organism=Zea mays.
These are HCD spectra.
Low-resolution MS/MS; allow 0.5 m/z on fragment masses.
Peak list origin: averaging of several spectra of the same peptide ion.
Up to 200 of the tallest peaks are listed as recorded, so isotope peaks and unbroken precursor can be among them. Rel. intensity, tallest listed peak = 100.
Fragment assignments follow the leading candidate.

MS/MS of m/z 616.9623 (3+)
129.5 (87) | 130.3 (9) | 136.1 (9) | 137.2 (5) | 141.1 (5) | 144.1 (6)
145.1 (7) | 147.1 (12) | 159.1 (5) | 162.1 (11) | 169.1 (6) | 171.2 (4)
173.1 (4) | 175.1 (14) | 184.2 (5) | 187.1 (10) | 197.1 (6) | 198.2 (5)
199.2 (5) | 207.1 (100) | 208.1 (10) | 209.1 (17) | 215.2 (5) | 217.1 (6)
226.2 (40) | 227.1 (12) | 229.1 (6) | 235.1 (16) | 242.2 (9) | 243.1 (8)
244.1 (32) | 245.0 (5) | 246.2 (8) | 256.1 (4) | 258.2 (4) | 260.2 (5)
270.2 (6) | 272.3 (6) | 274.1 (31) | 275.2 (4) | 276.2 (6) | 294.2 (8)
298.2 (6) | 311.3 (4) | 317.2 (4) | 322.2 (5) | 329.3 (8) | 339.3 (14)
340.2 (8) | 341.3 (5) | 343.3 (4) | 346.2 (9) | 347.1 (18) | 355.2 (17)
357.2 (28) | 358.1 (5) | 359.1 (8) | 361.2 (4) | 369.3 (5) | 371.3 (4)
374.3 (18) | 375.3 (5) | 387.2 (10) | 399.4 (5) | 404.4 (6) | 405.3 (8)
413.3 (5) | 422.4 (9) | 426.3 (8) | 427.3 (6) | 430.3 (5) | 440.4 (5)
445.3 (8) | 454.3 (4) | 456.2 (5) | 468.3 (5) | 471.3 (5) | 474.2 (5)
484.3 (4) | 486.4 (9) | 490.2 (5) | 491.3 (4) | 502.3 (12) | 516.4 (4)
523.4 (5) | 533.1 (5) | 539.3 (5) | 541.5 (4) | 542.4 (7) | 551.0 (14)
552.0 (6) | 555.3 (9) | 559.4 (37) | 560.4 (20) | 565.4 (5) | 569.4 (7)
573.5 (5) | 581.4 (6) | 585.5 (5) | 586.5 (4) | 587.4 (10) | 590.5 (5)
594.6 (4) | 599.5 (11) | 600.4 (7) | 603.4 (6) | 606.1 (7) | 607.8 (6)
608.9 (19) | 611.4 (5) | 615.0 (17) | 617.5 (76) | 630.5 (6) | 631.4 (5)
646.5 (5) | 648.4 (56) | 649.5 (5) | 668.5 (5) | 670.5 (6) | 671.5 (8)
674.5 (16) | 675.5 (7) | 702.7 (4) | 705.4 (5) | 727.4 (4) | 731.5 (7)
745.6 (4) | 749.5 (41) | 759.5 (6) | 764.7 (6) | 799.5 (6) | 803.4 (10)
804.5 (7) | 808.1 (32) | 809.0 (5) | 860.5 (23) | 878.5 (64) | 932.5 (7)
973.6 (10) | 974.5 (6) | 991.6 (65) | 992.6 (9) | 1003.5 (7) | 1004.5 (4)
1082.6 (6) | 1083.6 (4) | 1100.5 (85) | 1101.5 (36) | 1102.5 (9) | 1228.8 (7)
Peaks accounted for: 175.1 = y1 | 246.2 = y2 | 317.2 = y3 | 374.3 = y4 | 445.3 = y5 | 502.3 = y6 | 559.4 = y7 | 803.4 = y9 | 932.5 = y10 | 1003.5 = y11 | 1100.5 = y12 | 551.0 = y12^2+ | 671.5 = y14^2+ | 808.1 = y17^2+ | 235.1 = b2 | 322.2 = b3 | 749.5 = b7 | 357.2 = y4-NH3 | 490.2 = b5-H2O | 731.5 = b7-H2O | 207.1 = a2 | 294.2 = a3 | 674.5 = y8 or b13^2+ | 358.1 = y4-NH3 isotope | 804.5 = y9 isotope | 1004.5 = y11 isotope | 1101.5 = y12 isotope
Match: SFSGEIKPAEEDGGAGAAR
Estimated confidence: very high
Molecular formula: C77H121N23O30
Intensity explained: 30%
Bond coverage: 14 of 18